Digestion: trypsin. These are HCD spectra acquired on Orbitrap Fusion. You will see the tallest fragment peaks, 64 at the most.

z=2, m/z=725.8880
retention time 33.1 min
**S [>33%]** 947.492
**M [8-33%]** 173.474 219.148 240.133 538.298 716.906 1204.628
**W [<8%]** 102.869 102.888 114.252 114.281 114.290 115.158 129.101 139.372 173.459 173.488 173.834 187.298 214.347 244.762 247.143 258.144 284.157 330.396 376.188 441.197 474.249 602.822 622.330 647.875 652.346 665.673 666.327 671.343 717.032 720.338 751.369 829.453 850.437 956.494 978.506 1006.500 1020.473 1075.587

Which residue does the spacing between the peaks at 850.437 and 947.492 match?
The spacing of 97.055 matches proline (P), whose residue mass is 97.053.

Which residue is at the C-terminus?
R, arginine.

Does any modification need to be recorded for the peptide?
No, nothing to report.

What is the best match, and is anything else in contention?
FVEKPVEFVSNR (confidence 99%)

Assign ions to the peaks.
947.492: y8, 240.133: int. EK-H2O, 538.298: b9 2+, 219.148: a2, 1204.628: y10, 247.143: b2, 376.188: b3, 602.822: y10 2+, 1075.587: b9, 474.249: y8 2+, 622.330: y5, 850.437: y7, 751.369: y6, 652.346: y11 2+, 829.453: b7, 258.144: int. EK

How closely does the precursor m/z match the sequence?
The computed m/z is 725.8881; the error is therefore -0.1 ppm.

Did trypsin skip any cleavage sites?
There are none.